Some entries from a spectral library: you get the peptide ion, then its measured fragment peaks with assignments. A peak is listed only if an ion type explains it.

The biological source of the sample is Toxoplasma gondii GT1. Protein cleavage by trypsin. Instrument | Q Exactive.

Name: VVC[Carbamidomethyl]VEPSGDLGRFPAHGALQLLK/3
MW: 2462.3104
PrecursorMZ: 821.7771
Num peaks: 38
169.097 3 int. PA
171.149 27 a2
199.144 13 b2
229.118 3 int. VE
232.111 33 int. VC[Carbamidomethyl]-CO
242.149 8 int. LQ
260.105 27 int. VC[Carbamidomethyl]
260.196 3 y2
355.233 3 int. LQL
357.136 3 int. PSGD
359.173 42 b3
371.140 3 int. C[Carbamidomethyl]VE-H2O
373.279 6 y3
389.147 26 int. C[Carbamidomethyl]VE
458.244 6 b4
488.216 10 int. VC[Carbamidomethyl]VE
501.338 4 y4
587.283 4 b5
614.422 5 y5
685.468 3 y6
742.478 12 y7
760.952 17 y14^2+
846.981 5 y16^2+
879.527 5 y8
890.497 8 y17^2+
930.012 4 y18-H2O^2+
930.511 14 y18-NH3^2+
939.022 100 y18^2+
994.535 11 y19-H2O^2+
995.037 17 y19-NH3^2+
1003.535 34 y19^2+
1044.548 3 y20-NH3^2+
1047.634 7 y10
1053.074 22 y20^2+
1124.583 4 y21-NH3^2+
1125.079 6 y21-NH3^2+ isotope
1133.098 25 y21^2+
1520.895 3 y14
Est. probability: 0.99

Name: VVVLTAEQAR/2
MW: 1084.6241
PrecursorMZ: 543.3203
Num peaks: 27
84.045 23 imm. E-H2O
86.097 80 imm. L/I
101.072 16 imm. Q
102.055 14 imm. E
112.087 4 imm. R-NH3
155.082 7 int. TA-H2O
158.093 5 y1-NH3
171.149 80 a2
173.092 4 int. TA
175.119 31 y1
185.165 23 int. VL-CO
187.144 20 int. LT-CO
197.129 8 int. LT-H2O
199.144 94 b2
213.160 12 int. VL
215.139 11 int. LT
246.156 5 y2
298.213 27 b3
374.214 11 y3
385.712 7 y7-H2O^2+
435.245 5 y8-H2O^2+
503.259 16 y4
574.296 31 y5
675.343 100 y6
770.410 5 y7-H2O
788.427 65 y7
887.496 69 y8
Est. probability: 0.99